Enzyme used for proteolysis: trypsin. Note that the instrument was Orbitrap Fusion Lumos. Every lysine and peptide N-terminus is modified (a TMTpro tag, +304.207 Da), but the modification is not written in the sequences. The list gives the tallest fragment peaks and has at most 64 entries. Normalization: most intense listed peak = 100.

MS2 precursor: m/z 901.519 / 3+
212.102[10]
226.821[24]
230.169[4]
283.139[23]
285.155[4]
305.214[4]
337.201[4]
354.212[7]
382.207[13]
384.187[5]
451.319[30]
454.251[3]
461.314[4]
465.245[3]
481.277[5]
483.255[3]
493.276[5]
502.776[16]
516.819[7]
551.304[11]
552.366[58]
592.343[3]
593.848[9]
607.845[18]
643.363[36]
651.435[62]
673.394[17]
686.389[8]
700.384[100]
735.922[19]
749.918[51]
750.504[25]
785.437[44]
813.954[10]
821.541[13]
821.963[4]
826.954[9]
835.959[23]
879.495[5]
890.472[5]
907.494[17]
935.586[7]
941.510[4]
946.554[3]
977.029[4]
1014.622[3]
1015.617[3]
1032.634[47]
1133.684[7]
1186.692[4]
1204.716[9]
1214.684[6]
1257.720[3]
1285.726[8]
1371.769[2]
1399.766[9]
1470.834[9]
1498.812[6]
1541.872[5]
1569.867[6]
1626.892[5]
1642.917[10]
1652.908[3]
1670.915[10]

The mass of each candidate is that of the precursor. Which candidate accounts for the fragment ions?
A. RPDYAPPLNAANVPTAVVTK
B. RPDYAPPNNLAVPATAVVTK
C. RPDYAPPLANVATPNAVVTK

The answer is C. b and y ions matched to peaks: 18 for A, 14 for B and 30 for C.

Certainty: 99%
Marked peaks:
212.102	int(PN)
283.139	int(PNA)
285.155	int(ANV)
305.214	tag ion
337.201	b3^2
382.207	int(PNAV)
384.187	int(ATPN)
451.319	y1
454.251	b5^2
461.314	b1
481.277	int(PNAVV)
493.276	int(PPLAN)
502.776	b6^2
516.819	y7^2
551.304	b7^2
552.366	y2
592.343	int(PPLANV)
607.845	b8^2
643.363	b9^2
651.435	y3
673.394	b3
700.384	b10^2
749.918	b11^2
750.504	y4
785.437	b12^2
821.541	y5
826.954	b13-H2O^2
835.959	b13^2
879.495	a5
890.472	b5-NH3
907.494	b5
935.586	y6
941.510	b15^2
977.029	b16^2
1014.622	y7-H2O
1015.617	y7-NH3
1032.634	y7
1133.684	y8
1186.692	a8
1204.716	y9
1214.684	b8
1257.720	a9
1285.726	b9
1371.769	a10
1399.766	b10
1541.872	a12
1569.867	b12
1642.917	a13
1652.908	b13-H2O
1670.915	b13